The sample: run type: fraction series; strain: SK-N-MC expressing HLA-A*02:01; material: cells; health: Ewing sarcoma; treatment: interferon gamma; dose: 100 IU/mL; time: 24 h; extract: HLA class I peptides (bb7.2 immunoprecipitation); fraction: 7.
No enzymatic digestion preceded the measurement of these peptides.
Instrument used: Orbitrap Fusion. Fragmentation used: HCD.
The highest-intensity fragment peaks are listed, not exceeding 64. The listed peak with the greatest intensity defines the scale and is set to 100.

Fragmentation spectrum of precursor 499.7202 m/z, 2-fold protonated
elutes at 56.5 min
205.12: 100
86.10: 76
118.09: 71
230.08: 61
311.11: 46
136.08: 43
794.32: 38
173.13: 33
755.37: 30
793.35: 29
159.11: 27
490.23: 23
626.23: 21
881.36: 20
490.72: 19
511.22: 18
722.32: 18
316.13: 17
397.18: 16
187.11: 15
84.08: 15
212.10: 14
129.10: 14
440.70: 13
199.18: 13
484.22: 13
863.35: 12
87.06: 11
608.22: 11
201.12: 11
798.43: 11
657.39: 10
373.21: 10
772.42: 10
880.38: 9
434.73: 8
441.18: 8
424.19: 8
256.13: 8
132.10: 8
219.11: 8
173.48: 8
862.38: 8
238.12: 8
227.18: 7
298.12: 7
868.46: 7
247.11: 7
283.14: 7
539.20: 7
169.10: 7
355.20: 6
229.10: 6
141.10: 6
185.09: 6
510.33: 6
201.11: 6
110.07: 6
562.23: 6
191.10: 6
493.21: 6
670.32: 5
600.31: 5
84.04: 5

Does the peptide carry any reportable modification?
Yes. The peptide carries the following: oxidation on M2.

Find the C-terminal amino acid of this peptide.
Valine, symbol V.

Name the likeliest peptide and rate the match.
{"YM(+15.99)PMSPASV": 0.98}

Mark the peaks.
- 118.09: y1
- 136.08: immonium Y
- 187.11: y2-H2O
- 205.12: y2
- 238.12: int(SPA-H2O)
- 247.11: b2-CH4SO
- 256.13: int(SPA)
- 298.12: int(PMS-H2O)
- 311.11: b2
- 316.13: int(PMS)
- 355.20: y4-H2O
- 373.21: y4
- 484.22: int(PMSPA)
- 490.72: p-H2O++
- 539.20: b4
- 562.23: b5-CH4SO
- 608.22: b5-H2O
- 626.23: b5
- 670.32: y7-H2O
- 794.32: b7
- 881.36: b8
Likely also present: YM(+15.99)LSPNASV, 2+, precursor 499.24. Ions: b3 424.19, b4 511.22, b6 722.32, b7 793.35, b8 880.38